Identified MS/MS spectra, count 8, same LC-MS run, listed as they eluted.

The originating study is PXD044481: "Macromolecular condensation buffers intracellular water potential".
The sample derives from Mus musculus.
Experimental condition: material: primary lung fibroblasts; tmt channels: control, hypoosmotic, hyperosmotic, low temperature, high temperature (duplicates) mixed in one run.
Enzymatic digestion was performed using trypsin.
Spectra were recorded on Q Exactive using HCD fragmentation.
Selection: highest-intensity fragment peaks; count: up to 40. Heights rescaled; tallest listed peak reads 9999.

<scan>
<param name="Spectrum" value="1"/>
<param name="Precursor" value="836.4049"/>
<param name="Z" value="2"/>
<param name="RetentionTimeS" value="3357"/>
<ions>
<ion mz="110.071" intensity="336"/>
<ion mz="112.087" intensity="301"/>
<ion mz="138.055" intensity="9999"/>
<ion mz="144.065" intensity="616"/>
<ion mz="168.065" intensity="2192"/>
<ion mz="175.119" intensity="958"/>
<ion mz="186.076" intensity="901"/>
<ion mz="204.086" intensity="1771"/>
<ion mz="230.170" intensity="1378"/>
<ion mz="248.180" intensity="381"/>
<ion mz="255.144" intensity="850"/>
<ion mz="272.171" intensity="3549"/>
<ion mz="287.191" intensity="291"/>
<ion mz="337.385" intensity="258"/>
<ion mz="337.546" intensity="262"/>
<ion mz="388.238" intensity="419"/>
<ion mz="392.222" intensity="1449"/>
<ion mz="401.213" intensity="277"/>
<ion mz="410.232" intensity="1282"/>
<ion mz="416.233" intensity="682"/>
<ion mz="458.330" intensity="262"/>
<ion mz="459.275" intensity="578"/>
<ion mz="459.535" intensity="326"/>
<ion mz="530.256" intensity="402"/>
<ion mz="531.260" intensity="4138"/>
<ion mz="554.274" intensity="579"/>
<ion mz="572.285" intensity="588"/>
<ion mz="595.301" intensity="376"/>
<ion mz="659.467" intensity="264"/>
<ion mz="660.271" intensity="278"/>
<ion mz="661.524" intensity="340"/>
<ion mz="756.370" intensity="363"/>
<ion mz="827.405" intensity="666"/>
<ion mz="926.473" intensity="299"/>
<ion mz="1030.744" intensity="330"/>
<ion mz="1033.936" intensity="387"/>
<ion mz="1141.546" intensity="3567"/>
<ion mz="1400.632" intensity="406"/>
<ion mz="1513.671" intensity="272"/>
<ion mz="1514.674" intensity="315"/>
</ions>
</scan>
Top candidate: [TMT6plex]-GEDPAGAVSEEEPR [0.99]
PTMs: a TMT 6/10/11-plex tag on the N-terminus; Elemental formula: C66[13C]4H111N18[15N]O28; Calculated monoisotopic mass: 1670.7950 Da; Share of listed intensity explained: 43%; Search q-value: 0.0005; Taxon: Mus musculus; Measured neutral mass: 1670.795 Da
Explained peaks: immonium R-NH3 = 112.087 | y1 = 175.119 | cleaved tag = 230.170 | y2-NH3 = 255.144 | y2 = 272.171 | b1 = 287.191 | a2 = 388.238 | y3 = 401.213 | b2 = 416.233 | y4 = 530.256 | b3 = 531.260 | b6 = 756.370 | b7 = 827.405 | b8 = 926.473 | y11 = 1141.546 | b12 = 1400.632

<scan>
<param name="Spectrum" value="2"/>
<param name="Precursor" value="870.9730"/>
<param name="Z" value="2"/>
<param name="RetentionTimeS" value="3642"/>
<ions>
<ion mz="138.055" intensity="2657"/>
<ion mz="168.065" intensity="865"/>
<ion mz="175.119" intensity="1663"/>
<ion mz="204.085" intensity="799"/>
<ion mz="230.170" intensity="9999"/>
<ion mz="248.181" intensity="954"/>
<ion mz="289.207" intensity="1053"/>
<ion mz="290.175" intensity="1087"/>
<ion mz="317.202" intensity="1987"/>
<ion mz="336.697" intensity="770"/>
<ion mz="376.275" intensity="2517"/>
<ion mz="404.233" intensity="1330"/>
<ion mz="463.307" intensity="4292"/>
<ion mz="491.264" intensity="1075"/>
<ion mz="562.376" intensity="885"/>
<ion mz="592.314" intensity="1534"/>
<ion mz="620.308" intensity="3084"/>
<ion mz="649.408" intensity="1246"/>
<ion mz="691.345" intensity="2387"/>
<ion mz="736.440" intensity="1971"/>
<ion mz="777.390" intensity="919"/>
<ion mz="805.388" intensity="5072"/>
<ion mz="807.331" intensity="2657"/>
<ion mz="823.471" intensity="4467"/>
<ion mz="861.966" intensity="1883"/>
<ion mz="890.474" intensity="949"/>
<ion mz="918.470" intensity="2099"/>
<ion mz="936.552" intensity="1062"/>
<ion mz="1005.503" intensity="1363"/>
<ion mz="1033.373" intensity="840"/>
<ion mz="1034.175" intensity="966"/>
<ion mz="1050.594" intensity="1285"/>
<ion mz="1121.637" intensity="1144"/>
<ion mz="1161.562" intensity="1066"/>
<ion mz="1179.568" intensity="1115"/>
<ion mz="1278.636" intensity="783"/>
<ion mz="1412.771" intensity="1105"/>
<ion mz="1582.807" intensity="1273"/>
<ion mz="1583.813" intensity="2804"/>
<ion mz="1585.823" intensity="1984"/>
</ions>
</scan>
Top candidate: [TMT6plex]-SSSEANISSSVSK[TMT6plex] [0.99]
PTMs: a TMT 6/10/11-plex tag on the N-terminus and a TMT 6/10/11-plex tag on K13; Elemental formula: C66[13C]8H127N17[15N]2O28; Calculated monoisotopic mass: 1739.9307 Da; Share of listed intensity explained: 73%; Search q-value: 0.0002; Taxon: Mus musculus; Measured neutral mass: 1739.931 Da
Explained peaks: cleaved tag = 230.170 | a1 = 289.207 | b1 = 317.202 | y1 = 376.275 | b2 = 404.233 | y2 = 463.307 | b3 = 491.264 | y3 = 562.376 | a4 = 592.314 | b4 = 620.308 | y4 = 649.408 | b5 = 691.345 | y5 = 736.440 | a6 = 777.390 | b6 = 805.388 | y6 = 823.471 | parent-H2O^2 = 861.966 | a7 = 890.474 | b7 = 918.470 | y7 = 936.552 | b8 = 1005.503 | y8 = 1050.594 | y9 = 1121.637 | b10-H2O = 1161.562 | b10 = 1179.568 | b11 = 1278.636

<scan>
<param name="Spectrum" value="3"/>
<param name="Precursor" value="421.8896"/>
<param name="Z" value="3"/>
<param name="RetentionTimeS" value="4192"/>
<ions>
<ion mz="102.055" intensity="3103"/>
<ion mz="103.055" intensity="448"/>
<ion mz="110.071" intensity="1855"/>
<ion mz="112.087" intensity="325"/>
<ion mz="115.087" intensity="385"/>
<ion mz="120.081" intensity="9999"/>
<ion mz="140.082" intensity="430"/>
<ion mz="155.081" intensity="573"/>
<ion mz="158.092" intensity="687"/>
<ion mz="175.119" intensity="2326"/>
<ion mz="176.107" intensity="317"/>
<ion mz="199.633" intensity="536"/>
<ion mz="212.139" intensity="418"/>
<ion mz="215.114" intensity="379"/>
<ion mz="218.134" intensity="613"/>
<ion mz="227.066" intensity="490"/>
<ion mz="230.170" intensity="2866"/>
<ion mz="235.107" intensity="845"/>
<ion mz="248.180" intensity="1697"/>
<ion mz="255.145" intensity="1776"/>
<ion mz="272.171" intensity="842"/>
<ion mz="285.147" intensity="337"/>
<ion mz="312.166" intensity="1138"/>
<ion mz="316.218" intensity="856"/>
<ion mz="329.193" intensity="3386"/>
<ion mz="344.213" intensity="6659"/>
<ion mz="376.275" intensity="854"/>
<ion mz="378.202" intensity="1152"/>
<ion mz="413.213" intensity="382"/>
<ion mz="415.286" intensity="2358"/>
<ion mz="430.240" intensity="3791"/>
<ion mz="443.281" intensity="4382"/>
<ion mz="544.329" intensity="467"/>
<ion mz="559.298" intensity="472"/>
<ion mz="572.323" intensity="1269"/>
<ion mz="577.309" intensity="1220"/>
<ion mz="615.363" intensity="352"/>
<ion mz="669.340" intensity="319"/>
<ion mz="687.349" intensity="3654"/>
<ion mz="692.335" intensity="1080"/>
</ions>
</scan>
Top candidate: [TMT6plex]-NVEDFTGPR [0.99]
PTMs: a TMT 6/10/11-plex tag on the N-terminus; Elemental formula: C52[13C]4H87N14[15N]O18; Calculated monoisotopic mass: 1262.6458 Da; Share of listed intensity explained: 83%; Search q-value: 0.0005; Taxon: Mus musculus; Measured neutral mass: 1262.647 Da
Explained peaks: immonium E = 102.055 | immonium R-NH3 = 112.087 | immonium F = 120.081 | int GP = 155.081 | y1-NH3 = 158.092 | y1 = 175.119 | cleaved tag = 230.170 | y2-NH3 = 255.145 | y2 = 272.171 | y3-NH3 = 312.166 | a1 = 316.218 | y3 = 329.193 | b1 = 344.213 | y4-NH3 = 413.213 | a2 = 415.286 | y4 = 430.240 | b2 = 443.281 | a3 = 544.329 | y5-H2O = 559.298 | b3 = 572.323 | y5 = 577.309 | b4-H2O = 669.340 | b4 = 687.349 | y6 = 692.335

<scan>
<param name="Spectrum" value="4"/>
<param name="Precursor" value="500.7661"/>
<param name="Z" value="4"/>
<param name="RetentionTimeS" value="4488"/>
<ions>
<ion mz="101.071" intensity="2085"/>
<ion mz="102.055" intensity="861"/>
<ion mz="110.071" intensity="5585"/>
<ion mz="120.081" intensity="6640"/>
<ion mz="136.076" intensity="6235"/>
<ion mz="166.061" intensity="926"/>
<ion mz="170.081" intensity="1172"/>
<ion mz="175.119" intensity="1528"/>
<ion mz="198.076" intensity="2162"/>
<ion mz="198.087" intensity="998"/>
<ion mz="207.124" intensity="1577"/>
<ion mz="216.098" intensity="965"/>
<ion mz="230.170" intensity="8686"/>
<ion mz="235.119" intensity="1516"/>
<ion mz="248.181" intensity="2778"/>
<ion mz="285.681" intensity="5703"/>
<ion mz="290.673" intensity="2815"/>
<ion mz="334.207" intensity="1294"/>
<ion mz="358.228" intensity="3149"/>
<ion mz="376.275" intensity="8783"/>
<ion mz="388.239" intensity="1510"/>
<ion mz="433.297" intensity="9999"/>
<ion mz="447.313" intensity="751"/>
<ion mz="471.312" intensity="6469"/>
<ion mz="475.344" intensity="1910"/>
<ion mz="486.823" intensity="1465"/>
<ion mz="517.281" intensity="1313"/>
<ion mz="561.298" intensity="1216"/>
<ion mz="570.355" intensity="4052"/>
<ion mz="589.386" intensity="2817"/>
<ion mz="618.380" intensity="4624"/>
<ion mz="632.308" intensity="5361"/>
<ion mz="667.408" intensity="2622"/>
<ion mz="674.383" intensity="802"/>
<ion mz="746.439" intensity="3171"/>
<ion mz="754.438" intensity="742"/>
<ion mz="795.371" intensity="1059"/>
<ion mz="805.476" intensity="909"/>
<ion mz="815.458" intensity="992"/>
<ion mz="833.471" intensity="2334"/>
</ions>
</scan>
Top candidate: [TMT6plex]-SAEDYNSSNTLNVK[TMT6plex] [0.90]
PTMs: a TMT 6/10/11-plex tag on the N-terminus and a TMT 6/10/11-plex tag on K14; Elemental formula: C79[13C]8H140N20[15N]2O31; Calculated monoisotopic mass: 1999.0264 Da; Share of listed intensity explained: 32%; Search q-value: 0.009; Taxon: Mus musculus; Measured neutral mass: 1999.035 Da
Explained peaks: immonium E = 102.055 | immonium Y = 136.076 | cleaved tag = 230.170 | y1 = 376.275 | b2 = 388.239 | y2 = 475.344 | b3 = 517.281 | y3 = 589.386 | b4 = 632.308 | b5 = 795.371

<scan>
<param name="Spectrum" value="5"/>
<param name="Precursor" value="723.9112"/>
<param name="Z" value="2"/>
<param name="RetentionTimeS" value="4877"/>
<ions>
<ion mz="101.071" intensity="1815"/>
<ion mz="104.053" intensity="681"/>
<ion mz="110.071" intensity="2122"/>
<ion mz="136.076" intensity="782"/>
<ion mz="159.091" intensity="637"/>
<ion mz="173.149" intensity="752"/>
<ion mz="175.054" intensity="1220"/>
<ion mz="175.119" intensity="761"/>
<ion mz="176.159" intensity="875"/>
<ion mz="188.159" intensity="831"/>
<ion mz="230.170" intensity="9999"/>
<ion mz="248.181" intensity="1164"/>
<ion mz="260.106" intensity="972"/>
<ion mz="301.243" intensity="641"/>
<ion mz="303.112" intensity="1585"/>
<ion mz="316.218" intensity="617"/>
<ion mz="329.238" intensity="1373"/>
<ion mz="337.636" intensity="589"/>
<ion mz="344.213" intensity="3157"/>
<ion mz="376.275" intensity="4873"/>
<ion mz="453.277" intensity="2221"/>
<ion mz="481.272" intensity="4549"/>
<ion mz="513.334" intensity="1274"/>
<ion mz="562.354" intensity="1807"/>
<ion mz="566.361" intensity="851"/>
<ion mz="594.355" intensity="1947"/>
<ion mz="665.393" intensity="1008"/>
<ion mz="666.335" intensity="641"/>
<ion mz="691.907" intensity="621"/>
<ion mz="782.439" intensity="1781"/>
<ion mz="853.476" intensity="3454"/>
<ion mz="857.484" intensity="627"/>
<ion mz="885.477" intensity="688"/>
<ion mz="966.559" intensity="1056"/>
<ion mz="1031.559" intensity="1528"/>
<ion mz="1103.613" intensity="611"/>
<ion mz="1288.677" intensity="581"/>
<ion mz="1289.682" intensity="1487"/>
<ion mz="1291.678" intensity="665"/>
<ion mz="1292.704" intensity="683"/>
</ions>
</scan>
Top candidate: [TMT6plex]-NHIAGYWK[TMT6plex] [0.90]
PTMs: a TMT 6/10/11-plex tag on the N-terminus and a TMT 6/10/11-plex tag on K8; Elemental formula: C63[13C]8H105N15[15N]2O15; Calculated monoisotopic mass: 1445.8185 Da; Share of listed intensity explained: 67%; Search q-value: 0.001; Taxon: Mus musculus; Measured neutral mass: 1445.808 Da
Explained peaks: immonium H = 110.071 | immonium Y = 136.076 | immonium W = 159.091 | cleaved tag = 230.170 | a1 = 316.218 | b1 = 344.213 | y1 = 376.275 | a2 = 453.277 | b2 = 481.272 | y2 = 562.354 | a3 = 566.361 | b3 = 594.355 | b4 = 665.393 | y4 = 782.439 | y5 = 853.476 | a6 = 857.484 | b6 = 885.477 | y6 = 966.559 | y7 = 1103.613

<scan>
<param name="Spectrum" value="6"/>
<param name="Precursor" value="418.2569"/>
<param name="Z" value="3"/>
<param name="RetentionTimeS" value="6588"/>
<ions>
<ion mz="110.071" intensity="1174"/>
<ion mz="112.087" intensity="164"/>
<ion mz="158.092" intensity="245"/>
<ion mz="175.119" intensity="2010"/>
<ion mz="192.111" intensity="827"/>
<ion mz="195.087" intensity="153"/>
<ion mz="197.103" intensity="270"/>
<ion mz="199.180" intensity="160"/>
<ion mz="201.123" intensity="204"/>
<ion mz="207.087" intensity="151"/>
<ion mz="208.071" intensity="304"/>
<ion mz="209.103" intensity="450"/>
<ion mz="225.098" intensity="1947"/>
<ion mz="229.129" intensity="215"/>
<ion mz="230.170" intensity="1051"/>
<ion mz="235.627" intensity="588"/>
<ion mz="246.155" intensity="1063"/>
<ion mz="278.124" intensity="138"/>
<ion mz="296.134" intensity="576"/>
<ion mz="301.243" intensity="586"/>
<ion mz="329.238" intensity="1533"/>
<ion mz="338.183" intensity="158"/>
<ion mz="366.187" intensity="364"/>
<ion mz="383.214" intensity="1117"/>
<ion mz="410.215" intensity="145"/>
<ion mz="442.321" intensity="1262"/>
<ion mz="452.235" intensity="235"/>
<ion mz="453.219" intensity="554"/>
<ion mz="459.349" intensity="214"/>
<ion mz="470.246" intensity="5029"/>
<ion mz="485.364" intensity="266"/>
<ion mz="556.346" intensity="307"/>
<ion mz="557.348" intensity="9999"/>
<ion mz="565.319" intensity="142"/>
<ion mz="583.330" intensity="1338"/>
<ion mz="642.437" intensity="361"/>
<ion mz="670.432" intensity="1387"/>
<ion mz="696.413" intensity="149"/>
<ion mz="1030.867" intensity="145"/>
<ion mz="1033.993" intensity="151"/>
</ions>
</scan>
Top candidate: [TMT6plex]-VLDIISHAR [0.99]
PTMs: a TMT 6/10/11-plex tag on the N-terminus; Elemental formula: C53[13C]4H98N15[15N]O15; Calculated monoisotopic mass: 1251.7502 Da; Share of listed intensity explained: 95%; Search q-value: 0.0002; Taxon: Mus musculus; Measured neutral mass: 1251.749 Da
Explained peaks: immonium H = 110.071 | immonium R-NH3 = 112.087 | y1-NH3 = 158.092 | y1 = 175.119 | y3^2 = 192.111 | int SH-CO = 197.103 | int IS = 201.123 | int SH-H2O = 207.087 | int HA = 209.103 | int SH = 225.098 | y2-NH3 = 229.129 | cleaved tag = 230.170 | y4^2 = 235.627 | y2 = 246.155 | int SHA-H2O = 278.124 | int SHA = 296.134 | a1 = 301.243 | b1 = 329.238 | int ISH = 338.183 | y3-NH3 = 366.187 | y3 = 383.214 | b2 = 442.321 | y4-H2O = 452.235 | y4-NH3 = 453.219 | y4 = 470.246 | b3 = 557.348 | y5-H2O = 565.319 | y5 = 583.330 | a4 = 642.437 | b4 = 670.432 | y6 = 696.413

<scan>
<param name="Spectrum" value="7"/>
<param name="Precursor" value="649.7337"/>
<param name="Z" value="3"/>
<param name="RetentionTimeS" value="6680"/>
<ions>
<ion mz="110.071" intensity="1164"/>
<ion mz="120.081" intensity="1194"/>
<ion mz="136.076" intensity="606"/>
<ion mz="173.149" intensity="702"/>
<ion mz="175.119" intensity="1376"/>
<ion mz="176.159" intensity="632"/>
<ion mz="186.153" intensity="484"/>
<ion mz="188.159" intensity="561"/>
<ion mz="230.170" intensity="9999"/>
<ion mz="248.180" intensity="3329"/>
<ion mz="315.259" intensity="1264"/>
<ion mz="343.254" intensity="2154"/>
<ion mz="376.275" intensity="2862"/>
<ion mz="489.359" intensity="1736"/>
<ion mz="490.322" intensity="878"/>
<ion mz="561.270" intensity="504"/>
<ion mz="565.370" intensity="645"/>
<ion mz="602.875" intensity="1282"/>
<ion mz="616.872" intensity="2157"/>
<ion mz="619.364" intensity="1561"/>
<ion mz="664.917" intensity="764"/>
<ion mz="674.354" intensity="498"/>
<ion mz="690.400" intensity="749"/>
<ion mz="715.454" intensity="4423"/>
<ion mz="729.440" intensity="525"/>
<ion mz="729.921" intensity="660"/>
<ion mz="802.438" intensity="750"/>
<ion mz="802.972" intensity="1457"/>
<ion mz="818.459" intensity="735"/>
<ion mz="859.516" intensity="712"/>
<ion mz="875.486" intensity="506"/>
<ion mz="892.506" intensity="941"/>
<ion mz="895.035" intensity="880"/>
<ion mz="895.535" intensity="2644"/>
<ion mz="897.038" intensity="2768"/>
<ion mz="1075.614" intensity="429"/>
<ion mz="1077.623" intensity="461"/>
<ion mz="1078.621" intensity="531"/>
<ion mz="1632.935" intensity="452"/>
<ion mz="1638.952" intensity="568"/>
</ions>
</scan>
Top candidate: [TMT6plex]-LFEAQGK[TMT6plex]PELK[TMT6plex] [0.99]
PTMs: a TMT 6/10/11-plex tag on the N-terminus, a TMT 6/10/11-plex tag on K7 and a TMT 6/10/11-plex tag on K11; Elemental formula: C82[13C]12H154N17[15N]3O23; Calculated monoisotopic mass: 1946.1809 Da; Share of listed intensity explained: 61%; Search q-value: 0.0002; Taxon: Mus musculus; Measured neutral mass: 1946.179 Da
Explained peaks: immonium F = 120.081 | cleaved tag = 230.170 | a1 = 315.259 | b1 = 343.254 | y1 = 376.275 | y2 = 489.359 | b2 = 490.322 | y6^2 = 565.370 | b7^2 = 616.872 | b3 = 619.364 | y8^2 = 664.917 | b4 = 690.400 | y4 = 715.454 | y9^2 = 729.440 | b9^2 = 729.921 | y10^2 = 802.972 | b5 = 818.459 | b6 = 875.486

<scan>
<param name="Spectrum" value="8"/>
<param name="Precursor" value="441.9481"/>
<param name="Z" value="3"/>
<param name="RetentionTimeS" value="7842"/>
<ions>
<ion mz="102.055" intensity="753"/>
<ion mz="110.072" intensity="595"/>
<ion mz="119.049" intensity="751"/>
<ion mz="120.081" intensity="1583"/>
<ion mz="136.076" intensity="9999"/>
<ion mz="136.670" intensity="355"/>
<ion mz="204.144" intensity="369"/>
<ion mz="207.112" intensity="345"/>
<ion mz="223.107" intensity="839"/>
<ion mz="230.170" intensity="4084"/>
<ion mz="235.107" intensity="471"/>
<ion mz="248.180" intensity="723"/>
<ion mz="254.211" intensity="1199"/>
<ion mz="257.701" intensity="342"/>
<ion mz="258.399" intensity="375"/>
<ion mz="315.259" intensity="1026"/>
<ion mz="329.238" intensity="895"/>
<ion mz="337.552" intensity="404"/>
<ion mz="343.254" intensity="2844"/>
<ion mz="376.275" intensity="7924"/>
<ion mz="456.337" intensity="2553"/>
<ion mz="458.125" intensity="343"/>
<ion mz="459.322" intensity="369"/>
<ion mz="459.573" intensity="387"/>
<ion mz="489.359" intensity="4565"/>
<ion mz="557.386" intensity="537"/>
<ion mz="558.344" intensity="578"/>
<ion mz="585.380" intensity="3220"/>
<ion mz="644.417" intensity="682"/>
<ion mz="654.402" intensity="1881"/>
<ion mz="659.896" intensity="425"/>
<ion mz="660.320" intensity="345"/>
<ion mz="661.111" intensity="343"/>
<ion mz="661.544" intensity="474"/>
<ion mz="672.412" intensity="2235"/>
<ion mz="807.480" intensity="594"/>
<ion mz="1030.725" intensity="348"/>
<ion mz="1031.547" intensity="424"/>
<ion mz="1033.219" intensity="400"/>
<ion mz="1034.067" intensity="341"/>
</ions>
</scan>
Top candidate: [TMT6plex]-LLESYLK[TMT6plex] [0.99]
PTMs: a TMT 6/10/11-plex tag on the N-terminus and a TMT 6/10/11-plex tag on K7; Elemental formula: C57[13C]8H108N10[15N]2O16; Calculated monoisotopic mass: 1322.8215 Da; Share of listed intensity explained: 74%; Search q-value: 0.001; Taxon: Mus musculus; Measured neutral mass: 1322.822 Da
Explained peaks: immonium E = 102.055 | immonium Y = 136.076 | cleaved tag = 230.170 | a1 = 315.259 | b1 = 343.254 | y1 = 376.275 | b2 = 456.337 | y2 = 489.359 | a3 = 557.386 | b3 = 585.380 | a4 = 644.417 | b4-H2O = 654.402 | b4 = 672.412